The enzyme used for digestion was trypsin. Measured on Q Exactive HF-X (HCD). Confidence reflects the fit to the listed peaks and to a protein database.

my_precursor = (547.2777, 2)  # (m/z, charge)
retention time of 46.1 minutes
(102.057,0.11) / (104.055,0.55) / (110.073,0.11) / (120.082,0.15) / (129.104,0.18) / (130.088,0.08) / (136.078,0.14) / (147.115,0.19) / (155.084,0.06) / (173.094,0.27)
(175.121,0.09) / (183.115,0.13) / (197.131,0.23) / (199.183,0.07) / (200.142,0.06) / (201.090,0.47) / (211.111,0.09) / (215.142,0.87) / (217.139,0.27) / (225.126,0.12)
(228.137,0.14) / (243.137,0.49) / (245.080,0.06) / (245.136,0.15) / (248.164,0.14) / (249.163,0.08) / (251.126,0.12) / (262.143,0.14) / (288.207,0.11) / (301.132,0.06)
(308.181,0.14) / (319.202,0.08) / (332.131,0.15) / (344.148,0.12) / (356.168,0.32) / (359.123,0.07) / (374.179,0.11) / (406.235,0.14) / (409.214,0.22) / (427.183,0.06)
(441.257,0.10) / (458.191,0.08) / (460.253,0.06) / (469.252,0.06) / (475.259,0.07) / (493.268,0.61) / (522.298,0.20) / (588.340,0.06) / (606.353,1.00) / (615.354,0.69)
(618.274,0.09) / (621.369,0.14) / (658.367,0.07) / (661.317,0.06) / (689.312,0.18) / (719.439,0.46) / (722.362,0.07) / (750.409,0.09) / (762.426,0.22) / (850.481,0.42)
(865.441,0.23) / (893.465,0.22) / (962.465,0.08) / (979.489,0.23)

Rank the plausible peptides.
AEMFPTEIR
P(correct): 99%

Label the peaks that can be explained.
Imm-E at 102.06; Imm-M at 104.06; Imm-F at 120.08; a2+ at 173.09; y1+ at 175.12; b2+ at 201.09; y2+ at 288.21; y5++ at 308.18; b3+ at 332.13; y5+ at 615.35; y6+ at 762.43; y7+ at 893.47
Likely co-fragmented peptide: ELMIISSATK [z=2] - y1+ at 147.12; b2+ at 243.14; y2+ at 248.16; y3+ at 319.20; b3+ at 374.18; y4+ at 406.24; y5+ at 493.27; y6+ at 606.35; y7+ at 719.44; y8+ at 850.48